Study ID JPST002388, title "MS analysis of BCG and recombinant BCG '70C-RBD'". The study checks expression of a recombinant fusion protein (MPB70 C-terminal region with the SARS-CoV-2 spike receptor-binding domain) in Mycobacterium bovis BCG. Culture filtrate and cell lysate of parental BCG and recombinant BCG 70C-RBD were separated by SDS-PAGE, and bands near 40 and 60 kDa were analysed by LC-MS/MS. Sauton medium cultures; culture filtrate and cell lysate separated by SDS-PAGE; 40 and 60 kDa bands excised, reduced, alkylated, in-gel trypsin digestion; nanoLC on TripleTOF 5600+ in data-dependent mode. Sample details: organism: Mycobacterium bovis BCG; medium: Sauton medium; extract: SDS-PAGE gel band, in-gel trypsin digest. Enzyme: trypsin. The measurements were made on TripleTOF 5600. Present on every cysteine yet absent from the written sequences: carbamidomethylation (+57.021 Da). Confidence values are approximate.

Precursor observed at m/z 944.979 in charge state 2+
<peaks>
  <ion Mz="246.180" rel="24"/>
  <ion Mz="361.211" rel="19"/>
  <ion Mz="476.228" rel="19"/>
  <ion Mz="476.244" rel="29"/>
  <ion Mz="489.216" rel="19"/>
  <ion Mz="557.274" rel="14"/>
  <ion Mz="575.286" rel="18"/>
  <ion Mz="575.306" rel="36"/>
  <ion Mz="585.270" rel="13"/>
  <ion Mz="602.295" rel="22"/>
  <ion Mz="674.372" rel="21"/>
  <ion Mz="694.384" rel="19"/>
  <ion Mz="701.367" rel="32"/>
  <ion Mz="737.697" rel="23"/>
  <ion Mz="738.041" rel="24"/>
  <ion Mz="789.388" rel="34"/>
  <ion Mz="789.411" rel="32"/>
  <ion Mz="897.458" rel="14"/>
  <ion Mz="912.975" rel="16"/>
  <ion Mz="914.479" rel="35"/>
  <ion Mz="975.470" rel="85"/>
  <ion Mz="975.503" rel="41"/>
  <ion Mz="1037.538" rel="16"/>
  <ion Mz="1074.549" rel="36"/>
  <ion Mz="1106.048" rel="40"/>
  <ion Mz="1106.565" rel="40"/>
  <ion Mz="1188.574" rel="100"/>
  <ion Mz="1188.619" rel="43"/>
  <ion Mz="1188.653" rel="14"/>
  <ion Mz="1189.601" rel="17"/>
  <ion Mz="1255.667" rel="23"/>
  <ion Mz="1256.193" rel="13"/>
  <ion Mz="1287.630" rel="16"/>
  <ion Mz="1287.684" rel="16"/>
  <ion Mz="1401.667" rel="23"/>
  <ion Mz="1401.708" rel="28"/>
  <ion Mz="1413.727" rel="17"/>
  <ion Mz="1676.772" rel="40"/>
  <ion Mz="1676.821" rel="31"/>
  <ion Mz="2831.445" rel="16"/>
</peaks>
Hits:
#1 VLAGM(+15.99)NVNVWDVVDDVK [99%]
Modifications: oxidation on M5; Elemental formula: C83H133N21O27S; Theoretical neutral mass: 1887.9400 Da; Backbone bonds with an ion: 12 of 16; Measured neutral mass: 1887.943 Da
Ions assigned: y10 at 1188.574; y8 at 975.470; y15 at 1676.772; y9 at 1074.549; y5 at 575.306; b9 at 914.479; y7 at 789.388; b7 at 701.367; y12 at 1401.708; y2 at 246.180; b6 at 602.295; y6 at 674.372; y4 at 476.228; y3 at 361.211; b13 at 1413.727; precursor-CH4SO²⁺ at 912.975; b9-NH3 at 897.458; b6-NH3 at 585.270